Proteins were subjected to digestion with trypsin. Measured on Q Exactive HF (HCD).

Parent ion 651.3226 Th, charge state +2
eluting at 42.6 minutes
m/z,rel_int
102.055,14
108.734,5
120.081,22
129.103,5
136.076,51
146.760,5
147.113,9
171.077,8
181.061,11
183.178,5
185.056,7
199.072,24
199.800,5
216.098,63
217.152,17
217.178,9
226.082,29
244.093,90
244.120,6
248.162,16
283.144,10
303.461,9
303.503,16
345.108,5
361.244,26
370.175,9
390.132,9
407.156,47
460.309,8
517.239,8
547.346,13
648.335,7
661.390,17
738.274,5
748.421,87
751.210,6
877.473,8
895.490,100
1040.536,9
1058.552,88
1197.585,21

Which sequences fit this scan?
NEYFSNSVLTK (confidence 0.99)

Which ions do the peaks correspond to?
y1 at 147.113 | y2 at 248.162 | y3 at 361.244 | y4 at 460.309 | y5 at 547.346 | y6 at 661.390 | y7 at 748.421 | y8 at 895.490 | y9 at 1058.552 | b2 at 244.093 | b3 at 407.156 | y1-H2O at 129.103 | y8-H2O at 877.473 | y9-H2O at 1040.536 | b2-H2O at 226.082 | b3-NH3 at 390.132 | b6-NH3 at 738.274 | a2 at 216.098 | Imm-E at 102.055 | Imm-F at 120.081 | Imm-Y at 136.076

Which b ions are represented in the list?
b2 and b3.